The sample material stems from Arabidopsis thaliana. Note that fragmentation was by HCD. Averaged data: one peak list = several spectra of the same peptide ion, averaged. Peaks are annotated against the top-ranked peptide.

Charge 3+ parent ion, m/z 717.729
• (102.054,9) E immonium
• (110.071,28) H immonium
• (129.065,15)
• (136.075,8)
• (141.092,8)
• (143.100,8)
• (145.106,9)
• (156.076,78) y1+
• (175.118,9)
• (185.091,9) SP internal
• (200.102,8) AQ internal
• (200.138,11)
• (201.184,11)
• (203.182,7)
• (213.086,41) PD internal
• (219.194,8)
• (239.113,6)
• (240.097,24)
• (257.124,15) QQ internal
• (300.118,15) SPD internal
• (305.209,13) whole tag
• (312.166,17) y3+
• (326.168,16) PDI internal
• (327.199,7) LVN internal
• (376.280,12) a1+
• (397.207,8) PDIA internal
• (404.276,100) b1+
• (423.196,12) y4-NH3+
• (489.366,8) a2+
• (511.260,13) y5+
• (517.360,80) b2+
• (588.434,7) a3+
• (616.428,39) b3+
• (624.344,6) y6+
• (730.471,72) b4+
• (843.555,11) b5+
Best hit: (+304.21)-VLVNIEQQSPDIAQGVH
Reliability: confident, 99%
PTMs: an iTRAQ 8-plex tag on the N-terminus
Molecular formula: C87[13C]7H155N26[15N]O30
Calculated mass: 2150.1638 Da
Explained intensity: 83%
Bond coverage: 9 of 16